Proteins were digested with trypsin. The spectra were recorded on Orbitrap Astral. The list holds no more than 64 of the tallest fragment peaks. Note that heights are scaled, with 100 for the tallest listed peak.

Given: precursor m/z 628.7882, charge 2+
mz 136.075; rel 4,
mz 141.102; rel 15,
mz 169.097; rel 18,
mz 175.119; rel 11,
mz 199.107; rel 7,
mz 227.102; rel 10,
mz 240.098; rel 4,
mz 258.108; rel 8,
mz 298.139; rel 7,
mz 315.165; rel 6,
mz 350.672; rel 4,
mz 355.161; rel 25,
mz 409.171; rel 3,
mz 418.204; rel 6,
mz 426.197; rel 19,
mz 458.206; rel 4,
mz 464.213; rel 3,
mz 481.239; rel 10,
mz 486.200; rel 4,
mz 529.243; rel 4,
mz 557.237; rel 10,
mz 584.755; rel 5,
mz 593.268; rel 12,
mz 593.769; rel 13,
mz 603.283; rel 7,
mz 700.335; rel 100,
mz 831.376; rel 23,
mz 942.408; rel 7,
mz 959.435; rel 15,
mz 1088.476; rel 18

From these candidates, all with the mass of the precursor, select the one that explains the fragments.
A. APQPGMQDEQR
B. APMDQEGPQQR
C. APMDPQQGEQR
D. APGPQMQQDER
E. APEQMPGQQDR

Candidate E.

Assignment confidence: very high
Identified fragments: 141.102 a2, 169.097 b2, 175.119 y1, 199.107 PE-CO internal, 227.102 PE internal, 240.098 EQ-H2O internal, 258.108 EQ internal, 298.139 b3, 350.672 y6(2+), 355.161 PEQ internal, 409.171 b4-NH3, 418.204 y3, 426.197 b4, 486.200 PEQM internal, 529.243 a5, 557.237 b5, 584.755 y10-NH3(2+), 593.268 y10(2+), 593.769 y10(2+) 13C, 603.283 y5, 700.335 y6, 831.376 y7, 942.408 y8-NH3, 959.435 y8, 1088.476 y9